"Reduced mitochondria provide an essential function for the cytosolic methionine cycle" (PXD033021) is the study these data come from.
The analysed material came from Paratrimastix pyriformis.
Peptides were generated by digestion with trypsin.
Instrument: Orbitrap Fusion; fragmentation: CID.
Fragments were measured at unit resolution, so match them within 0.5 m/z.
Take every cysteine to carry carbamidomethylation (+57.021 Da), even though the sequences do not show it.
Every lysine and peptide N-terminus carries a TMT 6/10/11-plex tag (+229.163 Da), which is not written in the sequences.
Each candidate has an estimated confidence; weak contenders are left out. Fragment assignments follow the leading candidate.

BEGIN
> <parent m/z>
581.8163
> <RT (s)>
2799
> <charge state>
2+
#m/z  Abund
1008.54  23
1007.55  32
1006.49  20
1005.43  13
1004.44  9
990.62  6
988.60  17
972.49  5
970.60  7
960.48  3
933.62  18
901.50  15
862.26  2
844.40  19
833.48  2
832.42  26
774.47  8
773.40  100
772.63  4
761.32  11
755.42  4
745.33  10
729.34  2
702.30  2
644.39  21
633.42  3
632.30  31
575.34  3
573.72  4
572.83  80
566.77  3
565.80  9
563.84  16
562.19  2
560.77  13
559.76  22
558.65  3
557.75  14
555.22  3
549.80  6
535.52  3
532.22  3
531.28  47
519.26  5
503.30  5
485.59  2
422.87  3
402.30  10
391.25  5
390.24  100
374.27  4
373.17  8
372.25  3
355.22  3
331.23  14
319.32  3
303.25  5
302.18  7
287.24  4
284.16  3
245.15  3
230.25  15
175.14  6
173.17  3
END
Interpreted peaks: b5 (773.40); y4 (390.24); precursor-18(2+) (572.83); b3 (531.28); y6 (632.30); y8 (832.42); b4 (644.39); b6 (844.40); b8 (988.60); b7 (901.50); b1 (331.23); y7 (761.32); b2 (402.30); b5 iso1 (774.47); y4-17 (373.17); b8-18 (970.60); y3-17 (302.18); y1 (175.14); y5 (519.26); a3 (503.30); y4 iso1 (391.25); b5-18 (755.42); y2-17 (245.15); y6 iso1 (633.42); y4-18 (372.25); b3 iso1 (532.22); y3 (319.32); a8 (960.48); y8 iso1 (833.48)
Peptide call: TAEIEAGSR
Confidence: 0.99
Modifications: only the fixed ones
Chemical formula: C45[13C]4H84N13[15N]O18
Intensity explained: 66%
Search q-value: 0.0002
Protein match: Spermidine synthase (PAPYR_4153, A0ABQ8UKM0)
Residues: 279-287
Organism: Paratrimastix pyriformis
Order taken from the database: none